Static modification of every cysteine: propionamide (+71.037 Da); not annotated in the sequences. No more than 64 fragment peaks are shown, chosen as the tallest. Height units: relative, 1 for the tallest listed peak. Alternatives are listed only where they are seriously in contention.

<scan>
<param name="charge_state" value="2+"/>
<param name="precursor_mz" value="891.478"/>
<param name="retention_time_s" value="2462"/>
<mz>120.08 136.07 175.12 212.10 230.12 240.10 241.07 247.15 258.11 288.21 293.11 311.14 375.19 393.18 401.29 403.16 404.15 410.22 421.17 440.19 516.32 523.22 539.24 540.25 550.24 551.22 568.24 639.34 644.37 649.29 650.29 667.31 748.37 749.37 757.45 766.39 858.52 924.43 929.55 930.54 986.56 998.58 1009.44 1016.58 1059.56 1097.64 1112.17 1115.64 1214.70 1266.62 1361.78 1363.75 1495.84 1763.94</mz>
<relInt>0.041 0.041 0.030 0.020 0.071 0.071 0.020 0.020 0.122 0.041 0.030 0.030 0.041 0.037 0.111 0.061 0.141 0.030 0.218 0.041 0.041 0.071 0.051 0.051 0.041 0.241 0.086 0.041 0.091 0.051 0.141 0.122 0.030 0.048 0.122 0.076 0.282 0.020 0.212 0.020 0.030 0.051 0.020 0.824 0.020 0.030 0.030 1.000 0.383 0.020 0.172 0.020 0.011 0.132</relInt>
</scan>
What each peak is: 175.12 [y1 +R], 288.21 [y2 +I], 401.29 [y3 +I], 516.32 [y4 +D], 644.37 [y5 +Q], 757.45 [y6 +L], 858.52 [y7 +T], 929.55 [y8 +A], 1016.58 [y9 +S], 1115.64 [y10 +V], 1214.70 [y11 +V], 1361.78 [y12 +F], 258.11 [b2 +QE], 421.17 [b3 +Y], 568.24 [b4 +F], 667.31 [b5 +V], 766.39 [b6 +V], 1266.62 [b11], 998.58 [y9-H2O], 1097.64 [y10-H2O], 240.10 [b2-H2O], 403.16 [b3-H2O], 404.15 [b3-NH3], 551.22 [b4-NH3], 649.29 [b5-H2O], 650.29 [b5-NH3], 748.37 [b6-H2O], 230.12 [a2], 393.18 [a3], 540.25 [a4], 293.11 [internal EY], 440.19 [internal EYF], 136.07 [Y immonium]
Likeliest peptide: QEYFVVSATLQDIIR
Probability correct: 99%
Next best: none
Molecular formula: C81H128N20O25
Bonds covered: 13 of 14
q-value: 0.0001
Measured neutral mass: 1780.941 Da
Order not fixed by the main ion series: Q1-E2

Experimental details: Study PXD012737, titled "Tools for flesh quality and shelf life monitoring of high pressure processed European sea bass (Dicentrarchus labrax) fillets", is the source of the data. The analysed material came from Dicentrarchus labrax. Experimental condition: run type: pooled QC. Protease used: trypsin. Instrument for these spectra: TripleTOF 5600.